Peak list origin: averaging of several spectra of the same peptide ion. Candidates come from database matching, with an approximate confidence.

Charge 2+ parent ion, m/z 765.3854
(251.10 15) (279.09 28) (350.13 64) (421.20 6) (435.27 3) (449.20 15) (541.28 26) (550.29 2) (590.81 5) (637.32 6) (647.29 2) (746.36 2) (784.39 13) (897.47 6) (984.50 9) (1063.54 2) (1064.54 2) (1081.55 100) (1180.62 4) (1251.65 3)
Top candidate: DYAVPSLFSDIFR
Posterior probability: 99%
Chemical formula: C72H104N16O21
Explained peaks:
251.10 a2+
279.09 b2+
350.13 b3+
421.20 a4+
435.27 y3+
449.20 b4+
541.28 y9++
550.29 y4+
590.81 y10++
637.32 y5+
647.29 internal-PSLFSD
746.36 b7+
784.39 y6+
897.47 y7+
984.50 y8+
1063.54 y9-H2O+
1064.54 y9-H2O+ isotope
1081.55 y9+
1180.62 y10+
1251.65 y11+

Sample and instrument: Sample organism: Zea mays. Note that fragmentation was by CID.